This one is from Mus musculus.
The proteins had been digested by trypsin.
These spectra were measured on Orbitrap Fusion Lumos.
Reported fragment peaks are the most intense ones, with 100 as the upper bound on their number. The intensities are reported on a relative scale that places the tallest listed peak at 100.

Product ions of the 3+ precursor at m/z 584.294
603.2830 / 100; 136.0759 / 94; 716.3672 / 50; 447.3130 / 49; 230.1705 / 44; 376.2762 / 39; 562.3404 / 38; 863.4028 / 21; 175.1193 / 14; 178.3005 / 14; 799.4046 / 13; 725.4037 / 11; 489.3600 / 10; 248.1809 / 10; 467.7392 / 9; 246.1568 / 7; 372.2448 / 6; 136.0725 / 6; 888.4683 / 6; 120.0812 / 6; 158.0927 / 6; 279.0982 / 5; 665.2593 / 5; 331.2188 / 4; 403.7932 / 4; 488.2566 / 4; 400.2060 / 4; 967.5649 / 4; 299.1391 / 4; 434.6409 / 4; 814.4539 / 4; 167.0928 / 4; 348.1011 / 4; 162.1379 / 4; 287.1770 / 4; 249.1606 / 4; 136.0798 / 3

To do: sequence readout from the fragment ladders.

Converting the precursor at m/z 584.294 (3+) to neutral mass gives 1749.860 Da.

Stepping through the y ions from the C-terminus, beginning from water plus a proton (19.018):
y1 376.2762: +357.2584 = K(+229.16)
y2 447.3130: +71.0368 = A
y3 562.3404: +115.0274 = D
y4 725.4037: +163.0633 = Y
y5 888.4683: +163.0646 = Y
Last y ion to whole peptide (MH+): 862.40 = residues not identified by this step

The b series goes from the N-terminus, and its starting value is a proton (1.007):
b2 488.2566: +487.2493 = tentatively E + E, after taking off the terminal +229.16
b3 603.2830: +115.0264 = D
b4 716.3672: +113.0842 = L/I
b5 863.4028: +147.0356 = M(+15.99)

These singly charged ions give only part of the sequence: (487.2493 Da)DLM[+15.9949]YYDAK[+229.1629]. Each L may be isoleucine.

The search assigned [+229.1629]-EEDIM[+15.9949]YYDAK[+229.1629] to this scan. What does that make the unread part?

[+229.1629]-EE accounts for the 487.2493 gap (calc. 487.248).
Calculated mass 1749.854 Da; observed 1749.860 Da.

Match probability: 0.99
Ion assignments: Imm-Y = 136.0759, tag ion = 230.1705, int. YD = 279.0982, a1 = 331.2188, y1 = 376.2762, y2 = 447.3130, b2 = 488.2566, y3 = 562.3404, b3 = 603.2830, b4 = 716.3672, y4 = 725.4037, b5-CH4SO = 799.4046, b5 = 863.4028, y5 = 888.4683